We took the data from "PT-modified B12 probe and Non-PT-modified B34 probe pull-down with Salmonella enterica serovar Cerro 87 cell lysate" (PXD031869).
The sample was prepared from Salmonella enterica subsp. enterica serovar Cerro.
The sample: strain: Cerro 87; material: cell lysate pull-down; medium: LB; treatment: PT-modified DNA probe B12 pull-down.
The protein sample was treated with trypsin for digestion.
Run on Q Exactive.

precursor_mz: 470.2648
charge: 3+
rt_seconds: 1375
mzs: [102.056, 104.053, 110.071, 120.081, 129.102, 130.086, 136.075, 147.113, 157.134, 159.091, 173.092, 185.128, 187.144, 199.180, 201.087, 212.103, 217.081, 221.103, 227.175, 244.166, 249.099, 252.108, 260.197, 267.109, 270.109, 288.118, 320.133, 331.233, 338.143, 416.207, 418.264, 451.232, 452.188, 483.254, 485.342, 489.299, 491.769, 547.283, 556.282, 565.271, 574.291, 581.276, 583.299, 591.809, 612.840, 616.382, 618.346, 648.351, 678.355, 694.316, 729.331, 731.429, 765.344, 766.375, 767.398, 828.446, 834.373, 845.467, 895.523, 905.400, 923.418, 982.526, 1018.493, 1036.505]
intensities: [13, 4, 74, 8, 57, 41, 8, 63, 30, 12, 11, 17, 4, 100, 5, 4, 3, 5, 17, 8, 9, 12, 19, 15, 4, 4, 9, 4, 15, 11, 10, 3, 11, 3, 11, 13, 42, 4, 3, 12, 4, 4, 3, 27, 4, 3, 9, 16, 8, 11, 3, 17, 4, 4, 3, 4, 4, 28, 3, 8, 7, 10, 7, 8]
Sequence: LLAEHNLEASAIK (confidence 0.99)
Modifications: none | Monoisotopic mass: 1407.7722 Da | Mass error: +0.3 ppm | Backbone bonds with an ion: 11 of 12 | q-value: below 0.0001 | Precursor neutral mass: 1407.773 Da
Explained peaks: 199.180 is a2 | 110.071 is imm H | 147.113 is y1 | 129.102 is y1-H2O | 491.769 is y9^2 | 130.086 is y1-NH3 | 157.134 is internal LA-CO | 845.467 is y8 | 591.809 is y11^2 | 260.197 is y2 | 227.175 is b2 | 185.128 is internal LA | 731.429 is y7 | 648.351 is y12^2 | 338.143 is internal AEH | 267.109 is internal EH | 489.299 is y5 | 102.056 is imm E | 252.108 is internal HN | 452.188 is internal AEHN | 173.092 is internal AE-CO | 418.264 is y4 | 982.526 is y9 | 618.346 is y6 | 249.099 is internal EH-H2O | 320.133 is internal AEH-H2O | 678.355 is b6 | 201.087 is internal AE | 828.446 is y8-NH3 | 331.233 is y3 | 547.283 is y10-H2O^2 | 270.109 is internal EAS-H2O | 288.118 is internal EAS | 483.254 is y9-NH3^2 | 583.299 is y11-NH3^2 | 451.232 is internal LAEH